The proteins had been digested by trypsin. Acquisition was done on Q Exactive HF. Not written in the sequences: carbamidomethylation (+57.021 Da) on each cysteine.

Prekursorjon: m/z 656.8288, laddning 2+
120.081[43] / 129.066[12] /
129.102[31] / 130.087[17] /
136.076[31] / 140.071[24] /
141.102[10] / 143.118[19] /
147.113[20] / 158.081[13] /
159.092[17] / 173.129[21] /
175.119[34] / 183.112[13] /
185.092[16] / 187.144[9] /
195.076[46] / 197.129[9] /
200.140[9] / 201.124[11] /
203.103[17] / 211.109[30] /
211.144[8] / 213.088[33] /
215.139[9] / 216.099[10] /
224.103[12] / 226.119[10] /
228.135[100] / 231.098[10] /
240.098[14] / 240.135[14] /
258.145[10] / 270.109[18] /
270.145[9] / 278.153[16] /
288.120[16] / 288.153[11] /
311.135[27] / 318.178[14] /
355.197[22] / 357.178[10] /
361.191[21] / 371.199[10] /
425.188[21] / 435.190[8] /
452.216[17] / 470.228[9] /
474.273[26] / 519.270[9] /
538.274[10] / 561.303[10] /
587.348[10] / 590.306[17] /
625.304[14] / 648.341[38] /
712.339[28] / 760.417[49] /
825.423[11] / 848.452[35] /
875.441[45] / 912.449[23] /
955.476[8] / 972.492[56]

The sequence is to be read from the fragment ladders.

The precursor is at m/z 656.8288, its charge is 2+, and its neutral mass is 1311.643 Da.

y-ion ladder, read starting at the C-terminus, from H2O plus a proton (19.018):
y1 147.113: +128.095 = K
y2 278.153: +131.040 = M
y3 425.188: +147.035 = M(+15.99)
y4 538.274: +113.086 = L/I
y5 625.304: +87.030 = S
y6 712.339: +87.035 = S
y7 825.423: +113.084 = L/I
y8 912.449: +87.026 = S
Intact peptide (MH+) less the final y ion: 400.20 = an unread stretch

Start at 1.007 (a proton) and follow the b series from the N-terminus:
b2 231.098: +230.091 = a gap, perhaps E + T, or M + V
b3 288.120: +57.022 = G

From b 288.120, y 912.449 and the neutral mass: 113.09 = L/I

Result: [230.091 Da]GLSLSSLM(+15.99)MK, incomplete where a mass is shown. Each L may be isoleucine.

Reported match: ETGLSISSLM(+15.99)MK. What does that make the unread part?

The gap of 230.091 is ET, calculated 230.090.
The peptide's calculated mass is 1311.641 Da.

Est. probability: 95%
Runners-up: ETGLSISSLMM(+15.99)K (prob. 5%)
Annotation (best match): 648.341 is y6-CH4SO; 848.452 is y8-CH4SO; 213.088 is b2-H2O; 129.102 is y1-H2O; 712.339 is y6; 474.273 is y4-CH4SO; 912.449 is y8; 425.188 is y3; 361.191 is y3-CH4SO; 147.113 is y1; 270.109 is b3-H2O; 203.103 is a2; 130.087 is y1-NH3; 288.120 is b3; 278.153 is y2; 240.135 is internal GLS-H2O; 625.304 is y5; 825.423 is y7; 288.153 is internal SIS; 258.145 is internal GLS; 561.303 is y5-CH4SO; 231.098 is b2; 538.274 is y4; 270.145 is internal SIS-H2O; 470.228 is b5-H2O; 435.190 is internal SSLM(+15.99)